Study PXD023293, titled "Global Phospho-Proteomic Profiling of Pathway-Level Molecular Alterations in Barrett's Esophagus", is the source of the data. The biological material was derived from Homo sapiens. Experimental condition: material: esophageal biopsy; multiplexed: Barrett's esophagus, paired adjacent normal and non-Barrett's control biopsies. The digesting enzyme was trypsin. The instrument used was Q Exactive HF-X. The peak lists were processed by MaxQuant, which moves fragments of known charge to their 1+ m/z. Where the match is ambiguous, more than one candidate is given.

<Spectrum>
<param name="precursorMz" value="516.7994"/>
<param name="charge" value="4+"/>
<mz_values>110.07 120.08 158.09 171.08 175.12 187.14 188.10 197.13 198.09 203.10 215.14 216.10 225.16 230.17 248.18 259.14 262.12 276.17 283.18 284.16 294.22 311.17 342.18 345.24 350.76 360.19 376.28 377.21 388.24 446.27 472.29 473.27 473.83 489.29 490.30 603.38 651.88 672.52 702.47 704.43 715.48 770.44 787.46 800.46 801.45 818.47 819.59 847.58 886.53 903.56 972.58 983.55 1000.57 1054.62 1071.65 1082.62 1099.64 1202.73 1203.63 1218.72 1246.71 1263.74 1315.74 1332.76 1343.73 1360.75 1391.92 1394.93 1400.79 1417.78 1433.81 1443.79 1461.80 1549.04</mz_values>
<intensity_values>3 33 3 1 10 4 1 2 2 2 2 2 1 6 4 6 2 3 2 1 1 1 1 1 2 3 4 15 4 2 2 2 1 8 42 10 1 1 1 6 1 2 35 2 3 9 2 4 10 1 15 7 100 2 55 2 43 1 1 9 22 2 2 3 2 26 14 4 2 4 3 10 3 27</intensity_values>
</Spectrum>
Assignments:
ion	m/z
imm. F	120.08
y1-NH3+	158.09
y1+	175.12
int(TI-CO)	187.14
int(NT-CO)	188.10
int(TI-H2O)	197.13
int(NT-H2O)	198.09
int(TT)	203.10
int(TI)	215.14
int(NT)	216.10
intact tag	230.17
y2-NH3+	259.14
int(FN)	262.12
y2+	276.17
y3-NH3+	360.19
y3+	377.21
y4-H2O+	472.29
y4-NH3+	473.27
y4+	490.30
y5+	603.38
y6+	704.43
b5-NH3+	770.44
b5+	787.46
y7-H2O+	800.46
y7-NH3+	801.45
y7+	818.47
b6+	886.53
a7+	972.58
b7-NH3+	983.55
b7+	1000.57
a8+	1071.65
b8-NH3+	1082.62
b8+	1099.64
a9+	1218.72
b9+	1246.71
a10+	1332.76
b10-NH3+	1343.73
b10+	1360.75
a11+	1433.81
b11-H2O+	1443.79
b11+	1461.80
Suggested sequence: RK[TMT6plex]GTDVNVFNTILTTR
Match confidence: 0.99
Precursor mass error: -0.3 ppm | Intensity explained: 83% | Cleavages seen: 11 of 15 | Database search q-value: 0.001 | Precursor neutral mass: 2063.168 Da | Stretches of unproven order: R1-D5